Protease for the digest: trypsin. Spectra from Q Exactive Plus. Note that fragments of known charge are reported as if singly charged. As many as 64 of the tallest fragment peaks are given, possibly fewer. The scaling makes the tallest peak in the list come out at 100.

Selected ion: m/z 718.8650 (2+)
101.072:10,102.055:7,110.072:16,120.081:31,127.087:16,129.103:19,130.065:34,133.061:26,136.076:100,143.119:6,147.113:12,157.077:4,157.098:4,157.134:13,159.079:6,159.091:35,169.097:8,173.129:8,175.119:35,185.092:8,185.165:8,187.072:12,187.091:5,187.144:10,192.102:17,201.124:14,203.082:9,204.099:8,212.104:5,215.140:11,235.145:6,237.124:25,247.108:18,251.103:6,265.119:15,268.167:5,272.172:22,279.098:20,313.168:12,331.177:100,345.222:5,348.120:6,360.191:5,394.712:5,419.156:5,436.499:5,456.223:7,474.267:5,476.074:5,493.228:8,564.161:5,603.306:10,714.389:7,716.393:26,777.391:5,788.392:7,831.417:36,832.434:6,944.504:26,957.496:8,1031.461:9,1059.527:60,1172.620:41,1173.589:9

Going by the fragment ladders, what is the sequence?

Precursor at m/z 718.8650 and 2+, hence neutral mass 1435.715 Da.

y series, read from the C-terminus, starting from water plus a proton (19.018):
y1 175.119: +156.101 = R
y3 345.222: +170.103 = a gap, perhaps A + V, or G + L/I
y4 474.267: +129.045 = E
y5 603.306: +129.039 = E
y6 716.393: +113.087 = L/I
y7 831.417: +115.024 = D
y8 944.504: +113.087 = L/I
y9 1059.527: +115.023 = D
y10 1172.620: +113.093 = L/I
Last y ion to whole peptide (MH+): 264.10 = a gap, perhaps T + Y

b series, reading in from the N-terminus, initial value a proton (1.007):
b2 265.119: +264.112 = a gap, perhaps T + Y
b4 493.228: +228.109 = a gap, perhaps D + L/I, or E + V, or M + P

These singly charged ions give only part of the sequence: <264.112>LDLDLEE<170.103>R. Any L could be I.

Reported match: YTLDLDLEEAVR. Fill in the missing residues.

264.112: YT, 264.111 by calculation
170.103: AV, 170.106 by calculation
Its calculated mass is 1435.719 Da, and the precursor gives 1435.715.

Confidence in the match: very strong
Explained peaks: y1 at 175.119, y3 at 345.222, y4 at 474.267, y5 at 603.306, y6 at 716.393, y7 at 831.417, y8 at 944.504, y9 at 1059.527, y10 at 1172.620, b2 at 265.119, b4 at 493.228, b2-H2O at 247.108, b3-H2O at 360.191, a2 at 237.124, int(TL-CO) at 187.144, int(TL) at 215.140, imm E at 102.055, imm Y at 136.076